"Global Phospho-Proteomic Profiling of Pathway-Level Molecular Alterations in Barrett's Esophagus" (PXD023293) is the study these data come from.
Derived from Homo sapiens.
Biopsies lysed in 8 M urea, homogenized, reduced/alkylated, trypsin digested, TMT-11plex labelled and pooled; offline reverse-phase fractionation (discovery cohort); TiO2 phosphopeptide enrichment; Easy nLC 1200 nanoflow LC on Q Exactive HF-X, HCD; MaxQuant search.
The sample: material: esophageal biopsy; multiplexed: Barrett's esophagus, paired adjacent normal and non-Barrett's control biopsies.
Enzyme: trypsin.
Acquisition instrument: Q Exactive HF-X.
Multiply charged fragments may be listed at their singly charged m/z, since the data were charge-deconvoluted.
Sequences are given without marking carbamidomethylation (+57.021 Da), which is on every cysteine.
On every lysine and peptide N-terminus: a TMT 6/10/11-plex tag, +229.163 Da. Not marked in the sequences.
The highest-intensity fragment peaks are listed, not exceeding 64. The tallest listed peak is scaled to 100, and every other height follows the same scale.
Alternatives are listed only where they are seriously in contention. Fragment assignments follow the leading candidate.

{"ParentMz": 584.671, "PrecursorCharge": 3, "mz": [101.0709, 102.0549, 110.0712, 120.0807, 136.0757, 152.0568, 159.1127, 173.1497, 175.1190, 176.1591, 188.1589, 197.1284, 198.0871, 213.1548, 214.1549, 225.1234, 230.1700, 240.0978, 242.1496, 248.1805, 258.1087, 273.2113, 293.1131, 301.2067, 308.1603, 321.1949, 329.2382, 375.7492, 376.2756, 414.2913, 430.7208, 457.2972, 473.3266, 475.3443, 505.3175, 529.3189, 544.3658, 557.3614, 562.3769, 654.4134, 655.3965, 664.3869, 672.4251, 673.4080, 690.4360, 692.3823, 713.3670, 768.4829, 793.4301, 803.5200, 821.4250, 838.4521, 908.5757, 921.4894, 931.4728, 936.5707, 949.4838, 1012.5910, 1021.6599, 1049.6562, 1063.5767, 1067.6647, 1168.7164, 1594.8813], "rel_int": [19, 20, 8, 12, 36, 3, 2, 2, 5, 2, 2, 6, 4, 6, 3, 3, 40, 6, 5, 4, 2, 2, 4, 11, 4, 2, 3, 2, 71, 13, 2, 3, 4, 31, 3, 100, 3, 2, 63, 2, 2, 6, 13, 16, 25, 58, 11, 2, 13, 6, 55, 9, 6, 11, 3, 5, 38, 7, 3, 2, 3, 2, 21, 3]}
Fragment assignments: 101.07 (immonium Q), 102.05 (immonium E), 136.08 (immonium Y), 214.15 (int QL-CO), 230.17 (intact tag), 240.10 (int EQ-H2O), 242.15 (int QL), 258.11 (int EQ), 273.21 (a(1)), 293.11 (int YE), 301.21 (b(1)), 376.28 (y(1)), 414.29 (b(2)), 475.34 (y(2)), 529.32 (b(3)), 544.37 (y(3)-H2O), 562.38 (y(3)), 664.39 (a(4)), 672.43 (y(4)-H2O), 673.41 (y(4)-NH3), 690.44 (y(4)), 692.38 (b(4)), 793.43 (a(5)), 803.52 (y(5)), 821.43 (b(5)), 921.49 (a(6)), 931.47 (b(6)-H2O), 949.48 (b(6))
Call: ALDYEQLQSVK (firm, 99%)
PTMs: only the fixed ones; Chemical formula: C73[13C]8H132N16[15N]2O24; Monoisotopic mass: 1750.9871 Da; Backbone bonds with an ion: 10 of 10; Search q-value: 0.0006; From protein: Desmoglein-3 (DSG3, P32926); Observed mass: 1750.991 Da